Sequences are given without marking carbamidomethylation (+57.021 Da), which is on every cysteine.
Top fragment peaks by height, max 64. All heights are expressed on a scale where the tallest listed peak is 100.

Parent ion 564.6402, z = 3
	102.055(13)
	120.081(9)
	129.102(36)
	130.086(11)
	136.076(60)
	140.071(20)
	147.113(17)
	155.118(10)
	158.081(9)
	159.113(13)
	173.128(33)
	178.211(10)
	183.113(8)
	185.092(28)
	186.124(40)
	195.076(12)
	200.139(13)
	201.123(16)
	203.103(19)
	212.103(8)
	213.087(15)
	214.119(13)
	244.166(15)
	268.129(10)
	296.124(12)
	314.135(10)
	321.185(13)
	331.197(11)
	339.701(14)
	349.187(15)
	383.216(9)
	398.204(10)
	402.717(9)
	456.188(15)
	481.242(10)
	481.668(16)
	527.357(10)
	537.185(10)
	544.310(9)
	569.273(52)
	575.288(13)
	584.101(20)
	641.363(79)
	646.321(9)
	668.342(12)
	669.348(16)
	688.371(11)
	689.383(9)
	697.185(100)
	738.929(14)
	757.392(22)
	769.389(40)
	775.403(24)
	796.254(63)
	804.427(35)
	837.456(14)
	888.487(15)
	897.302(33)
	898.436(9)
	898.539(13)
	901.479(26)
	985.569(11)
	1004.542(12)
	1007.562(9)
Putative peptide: M(+15.99)KEIGISIYPNVSPK
Assignment confidence: 99%
Modifications: oxidation on M1; Elemental formula: C76H126N18O23S; Precursor mass error: +1.4 ppm; Bonds covered: 9 of 14; Neutral mass: 1690.899 Da
Ions assigned:
y6 641.363
imm(Y) 136.076
y1-H2O 129.102
y7 804.427
b7 775.403
b7-H2O 757.392
y1 147.113
y2 244.166
b8 888.487
b5 575.288
y6^2+ 321.185
imm(E) 102.055
y9 1004.542
b6 688.371
y3 331.197
y1-NH3 130.086
internal PNVS 398.204
b6 13C 689.383
y5 544.310
y7^2+ 402.717

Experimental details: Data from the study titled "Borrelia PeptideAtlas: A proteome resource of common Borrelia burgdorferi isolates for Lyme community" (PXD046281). Organism of origin: Borreliella burgdorferi. Sample conditions: run type: fraction series; strain: B31-5A4; extract: total proteome, high pH reversed-phase fractionation; fraction: fraction 10.